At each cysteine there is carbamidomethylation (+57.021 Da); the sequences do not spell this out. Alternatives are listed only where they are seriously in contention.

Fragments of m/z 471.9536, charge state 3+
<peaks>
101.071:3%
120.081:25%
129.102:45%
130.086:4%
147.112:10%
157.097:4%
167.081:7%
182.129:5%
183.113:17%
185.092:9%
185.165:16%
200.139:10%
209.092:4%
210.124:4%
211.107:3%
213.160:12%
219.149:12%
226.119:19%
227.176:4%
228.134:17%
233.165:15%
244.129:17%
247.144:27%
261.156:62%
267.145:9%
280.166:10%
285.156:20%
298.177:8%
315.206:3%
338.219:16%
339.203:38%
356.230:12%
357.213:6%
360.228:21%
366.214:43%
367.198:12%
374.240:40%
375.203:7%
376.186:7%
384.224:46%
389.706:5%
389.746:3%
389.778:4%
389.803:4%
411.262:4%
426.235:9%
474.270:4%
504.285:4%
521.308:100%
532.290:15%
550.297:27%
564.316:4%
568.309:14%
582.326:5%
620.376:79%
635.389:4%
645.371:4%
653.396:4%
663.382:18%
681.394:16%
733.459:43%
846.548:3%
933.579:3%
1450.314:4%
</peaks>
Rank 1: QVGVPSIIVFLNK [0.99]
Molecular formula: C67H112N16O17
Calculated mass: 1412.8391 Da
Precursor error: -0.1 ppm
Matched intensity: 82%
Bond coverage: 11 of 12
Peak assignments: 521.308 is y4, 620.376 is y5, 261.156 is y2, 384.224 is b4, 129.102 is y1-H2O, 366.214 is b4-H2O, 733.459 is y6, 374.240 is y3, 550.297 is b6-H2O, 247.144 is int VF, 120.081 is F immonium, 360.228 is int IVF, 285.156 is b3, 663.382 is b7-H2O, 244.129 is y2-NH3, 228.134 is b2, 681.394 is b7, 185.165 is int IV-CO, 568.309 is b6, 356.230 is y3-H2O, 219.149 is int VF-CO, 213.160 is int IV, 367.198 is b4-NH3, 280.166 is int PSI-H2O, 200.139 is a2, 147.112 is y1, 267.145 is b3-H2O, 185.092 is int PS, 298.177 is int PSI, 167.081 is int PS-H2O, 375.203 is int FLN, 357.213 is y3-NH3, 227.176 is int II, 210.124 is b2-H2O, 130.086 is y1-NH3, 474.270 is int VFLN, 504.285 is y4-NH3, 653.396 is a7, 411.262 is int PSII, 157.097 is int VG, 211.107 is b2-NH3, 933.579 is y8, 101.071 is a1, 846.548 is y7

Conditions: The sample: organism: Treponema phagedenis; material: cell pellet. Protein digestion was performed with trypsin. The data come from Q Exactive.